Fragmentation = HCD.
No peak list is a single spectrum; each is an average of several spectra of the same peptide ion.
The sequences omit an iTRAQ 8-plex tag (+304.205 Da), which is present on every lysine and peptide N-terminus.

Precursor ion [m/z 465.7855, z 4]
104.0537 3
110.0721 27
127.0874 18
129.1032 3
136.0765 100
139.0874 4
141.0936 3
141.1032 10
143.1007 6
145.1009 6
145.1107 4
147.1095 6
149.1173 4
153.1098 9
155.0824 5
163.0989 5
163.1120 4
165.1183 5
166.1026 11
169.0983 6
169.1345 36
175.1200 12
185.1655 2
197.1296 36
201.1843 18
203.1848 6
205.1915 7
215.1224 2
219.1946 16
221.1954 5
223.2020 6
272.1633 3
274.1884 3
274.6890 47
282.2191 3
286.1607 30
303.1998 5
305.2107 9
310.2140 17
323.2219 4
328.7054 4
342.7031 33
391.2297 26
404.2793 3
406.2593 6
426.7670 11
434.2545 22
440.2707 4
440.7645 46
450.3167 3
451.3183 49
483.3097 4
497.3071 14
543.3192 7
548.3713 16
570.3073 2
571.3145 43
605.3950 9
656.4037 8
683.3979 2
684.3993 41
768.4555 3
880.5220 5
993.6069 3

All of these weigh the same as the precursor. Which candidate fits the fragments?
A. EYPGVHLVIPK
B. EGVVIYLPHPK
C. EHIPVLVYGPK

Answer C: EHIPVLVYGPK.

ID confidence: 99%
Interpreted peaks:
| m/z | ion |
|---|---|
| 110.0721 | immonium H |
| 127.0874 | int GP-CO |
| 136.0765 | immonium Y |
| 155.0824 | int GP |
| 169.1345 | int PV-CO |
| 197.1296 | int PV |
| 274.6890 | y2++ |
| 286.1607 | b2++ |
| 303.1998 | y3++ |
| 305.2107 | intact tag |
| 310.2140 | int IPV |
| 342.7031 | b3++ |
| 391.2297 | b4++ |
| 406.2593 | a1 |
| 434.2545 | b1 |
| 440.7645 | b5++ |
| 451.3183 | y1 |
| 497.3071 | b6++ |
| 543.3192 | a2 |
| 548.3713 | y2 |
| 571.3145 | b2 |
| 605.3950 | y3 |
| 656.4037 | a3 |
| 684.3993 | b3 |
| 768.4555 | y4 |
| 880.5220 | b5 |
| 993.6069 | b6 |